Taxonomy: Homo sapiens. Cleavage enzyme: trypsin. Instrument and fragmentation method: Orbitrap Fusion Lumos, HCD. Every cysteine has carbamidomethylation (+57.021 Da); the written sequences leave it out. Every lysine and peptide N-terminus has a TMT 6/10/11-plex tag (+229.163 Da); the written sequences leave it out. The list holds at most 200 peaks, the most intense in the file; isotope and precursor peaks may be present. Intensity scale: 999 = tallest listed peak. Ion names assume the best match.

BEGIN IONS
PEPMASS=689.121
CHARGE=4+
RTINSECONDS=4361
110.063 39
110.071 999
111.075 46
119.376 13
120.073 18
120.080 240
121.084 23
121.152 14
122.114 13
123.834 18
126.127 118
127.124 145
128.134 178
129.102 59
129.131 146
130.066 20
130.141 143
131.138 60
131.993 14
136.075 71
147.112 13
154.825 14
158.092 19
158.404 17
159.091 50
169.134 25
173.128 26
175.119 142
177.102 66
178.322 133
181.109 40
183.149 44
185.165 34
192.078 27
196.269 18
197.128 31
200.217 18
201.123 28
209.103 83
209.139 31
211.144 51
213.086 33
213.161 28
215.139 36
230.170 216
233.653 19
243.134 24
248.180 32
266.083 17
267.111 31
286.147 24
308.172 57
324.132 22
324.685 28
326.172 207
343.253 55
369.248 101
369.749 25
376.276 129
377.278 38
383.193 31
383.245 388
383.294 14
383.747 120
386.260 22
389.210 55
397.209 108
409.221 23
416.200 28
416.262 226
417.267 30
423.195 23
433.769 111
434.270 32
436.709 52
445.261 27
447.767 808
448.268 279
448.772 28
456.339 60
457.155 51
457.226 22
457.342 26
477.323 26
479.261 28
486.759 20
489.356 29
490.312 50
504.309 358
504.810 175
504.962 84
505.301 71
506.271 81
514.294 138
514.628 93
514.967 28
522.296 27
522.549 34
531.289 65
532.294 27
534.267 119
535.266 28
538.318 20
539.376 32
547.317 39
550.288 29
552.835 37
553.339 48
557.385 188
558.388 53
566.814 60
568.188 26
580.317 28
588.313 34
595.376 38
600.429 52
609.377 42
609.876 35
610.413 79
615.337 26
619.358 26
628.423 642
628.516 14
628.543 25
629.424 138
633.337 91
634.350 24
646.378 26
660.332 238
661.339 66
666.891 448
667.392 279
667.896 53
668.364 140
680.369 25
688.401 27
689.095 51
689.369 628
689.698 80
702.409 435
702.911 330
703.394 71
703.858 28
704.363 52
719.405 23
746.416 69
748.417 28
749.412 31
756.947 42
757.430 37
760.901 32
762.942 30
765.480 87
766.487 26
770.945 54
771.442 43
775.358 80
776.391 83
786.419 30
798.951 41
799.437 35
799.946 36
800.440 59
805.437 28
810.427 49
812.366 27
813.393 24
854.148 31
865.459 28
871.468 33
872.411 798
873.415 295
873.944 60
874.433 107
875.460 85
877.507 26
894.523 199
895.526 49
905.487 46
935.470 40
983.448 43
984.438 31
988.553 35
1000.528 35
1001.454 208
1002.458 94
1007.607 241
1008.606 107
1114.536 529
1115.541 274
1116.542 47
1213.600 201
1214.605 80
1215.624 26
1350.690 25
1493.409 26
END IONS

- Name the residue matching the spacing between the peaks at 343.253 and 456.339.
  The gap comes to 113.086. The residue that fits is leucine or isoleucine (L/I), residue mass 113.084.

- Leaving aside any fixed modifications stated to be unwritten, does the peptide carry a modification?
  No, none.

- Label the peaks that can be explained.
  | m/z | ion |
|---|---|
| 175.12 | y1 |
| 416.26 | y3 |
| 531.29 | y4 |
| 660.33 | y5 |
| 775.36 | y6 |
| 872.41 | y7 |
| 436.71 | y7^2 |
| 1001.45 | y8 |
| 1114.54 | y9 |
| 1213.60 | y10 |
| 873.94 | y15^2 |
| 343.25 | b1 |
| 456.34 | b2 |
| 557.39 | b3 |
| 628.42 | b4 |
| 765.48 | b5 |
| 383.25 | b5^2 |
| 894.52 | b6 |
| 447.77 | b6^2 |
| 1007.61 | b7 |
| 504.31 | b7^2 |
| 552.84 | b8^2 |
| 609.38 | b9^2 |
| 666.89 | b10^2 |
| 702.41 | b11^2 |
| 770.95 | b12^2 |
| 514.29 | b12^3 |
| 547.32 | b13^3 |
| 158.09 | y1-17 |
| 983.45 | y8-18 |
| 539.38 | b3-18 |
| 610.41 | b4-18 |
| 600.43 | a4 |
| 181.11 | AH-28 internal |
| 183.15 | LP-28 internal |
| 185.17 | VL-28 internal |
| 197.13 | LT-18 internal |
| 209.10 | AH internal |
| 211.14 | LP internal |
| 213.09 | PD internal |
| 213.16 | VL internal |
| 215.14 | LT internal |
| 243.13 | EL internal |
| 267.11 | HE internal |
| 308.17 | AHV internal |
| 324.13 | DAH internal |
| 326.17 | PLD internal |
| 397.21 | PLDA internal |
| 457.16 | PDED internal |
| 479.26 | HVLE internal |
| 534.27 | PLDAH internal |
| 633.34 | PLDAHV internal |
| 110.07 | H immonium |
| 230.17 | cleaved tag |
| 126.13 | reporter ion |
| 127.12 | reporter ion |
| 128.13 | reporter ion |
| 129.13 | reporter ion |
| 130.14 | reporter ion |
| 131.14 | reporter ion |
| 111.08 | H immonium 13C |
| 383.75 | b5^2 13C |
| 417.27 | y3 13C |
| 448.27 | b6^2 13C |
| 448.77 | b6^2 13C2 |
| 457.34 | b2 13C |
| 504.81 | b7^2 13C |
| 514.63 | b12^3 13C |
| 514.97 | b12^3 13C2 |
| 532.29 | y4 13C |
| 535.27 | PLDAH internal 13C |
| 553.34 | b8^2 13C |
| 558.39 | b3 13C |
| 609.88 | b9^2 13C |
| 629.42 | b4 13C |
| 661.34 | y5 13C |
| 667.39 | b10^2 13C |
| 667.90 | b10^2 13C2 |
| 702.91 | b11^2 13C |
| 766.49 | b5 13C |
| 771.44 | b12^2 13C |
| 873.42 | y7 13C |
| 895.53 | b6 13C |
| 1002.46 | y8 13C |
| 1008.61 | b7 13C |
| 1115.54 | y9 13C |
| 1116.54 | y9 13C2 |
| 1214.61 | y10 13C |

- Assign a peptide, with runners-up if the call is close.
  LLTAHELPLDAHVLEPDEDLQR (prob. 0.99)

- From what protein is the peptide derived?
  Splicing factor Cactin (CACTIN, Q8WUQ7), residues 563 to 584.

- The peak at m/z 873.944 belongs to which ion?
  At m/z 873.944: y15^2, corresponding to the last 15 residues (PLDAHVLEPDEDLQR), charge 2+.

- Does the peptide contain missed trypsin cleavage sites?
  None.

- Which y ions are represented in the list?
  y1, y3, y4, y5, y6, y7, y8, y9, y10 and y15.